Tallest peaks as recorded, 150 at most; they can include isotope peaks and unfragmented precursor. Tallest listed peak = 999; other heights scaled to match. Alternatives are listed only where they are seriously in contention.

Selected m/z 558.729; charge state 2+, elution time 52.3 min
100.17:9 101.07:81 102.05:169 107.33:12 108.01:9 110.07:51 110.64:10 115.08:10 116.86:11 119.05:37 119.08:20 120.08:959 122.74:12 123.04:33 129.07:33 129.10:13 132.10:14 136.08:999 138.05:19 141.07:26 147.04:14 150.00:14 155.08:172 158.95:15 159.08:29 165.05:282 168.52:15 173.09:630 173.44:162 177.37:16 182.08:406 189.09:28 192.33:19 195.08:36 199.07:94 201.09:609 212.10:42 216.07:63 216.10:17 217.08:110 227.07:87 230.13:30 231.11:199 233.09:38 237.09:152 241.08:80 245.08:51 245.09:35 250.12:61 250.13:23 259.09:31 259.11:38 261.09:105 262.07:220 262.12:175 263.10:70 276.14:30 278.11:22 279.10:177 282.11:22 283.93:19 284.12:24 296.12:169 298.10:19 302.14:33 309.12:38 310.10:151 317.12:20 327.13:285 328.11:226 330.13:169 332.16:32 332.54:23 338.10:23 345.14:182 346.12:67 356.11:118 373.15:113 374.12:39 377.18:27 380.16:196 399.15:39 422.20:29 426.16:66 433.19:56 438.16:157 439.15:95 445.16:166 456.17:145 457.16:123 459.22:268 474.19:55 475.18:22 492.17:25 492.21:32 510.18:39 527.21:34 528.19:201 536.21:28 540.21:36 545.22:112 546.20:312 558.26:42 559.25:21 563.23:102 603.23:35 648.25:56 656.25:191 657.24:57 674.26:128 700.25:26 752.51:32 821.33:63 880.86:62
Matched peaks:
mz,ion
182.08,y1
296.12,y2
201.09,b2
330.13,b3
445.16,b4
546.20,b5
674.26,b6
821.33,b7
278.11,y2-H2O
279.10,y2-NH3
426.16,y3-NH3
528.19,b5-H2O
656.25,b6-H2O
657.24,b6-NH3
173.09,a2
302.14,a3
189.09,int. DT-CO
199.07,int. DT-H2O
217.08,int. DT
227.07,int. ED-H2O
241.08,int. EE-H2O
245.08,int. ED
259.09,int. EE
262.12,int. FN
276.14,int. QF
327.13,int. DTQ-H2O
328.11,int. EDT-H2O
345.14,int. DTQ
346.12,int. EDT
356.11,int. EED-H2O
374.12,int. EED
377.18,int. TQF
474.19,int. EDTQ
492.21,int. DTQF
101.07,imm(Q)
102.05,imm(E)
120.08,imm(F)
136.08,imm(Y)
Likeliest peptide: AEEDTQFNY
Estimated probability: 0.99
Other candidates: none in contention
Modifications: none
Calculated monoisotopic mass: 1115.4407 Da
Explained intensity: 62%
Cleavages seen: 7 of 8
Protein: Structural maintenance of chromosomes protein 1A (SMC1A, Q14683)
Species: Homo sapiens
Neutral mass: 1115.443 Da
Order not fixed by the main ion series: A1-E2

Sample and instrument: The sample under study is from Homo sapiens. HLA class I immunopeptidome of a patient-derived epithelioid mesothelioma cell line, explored to find candidate tumor antigens (cancer testis antigens, endogenous retrovirus-derived and modified peptides) for vaccines. HLA-I peptides were immunoprecipitated from one cell line and fractionated into 10 pooled RP-HPLC fractions, each analysed by LC-MS/MS. The workflow contained no protease digestion step. Instrument = Orbitrap Fusion.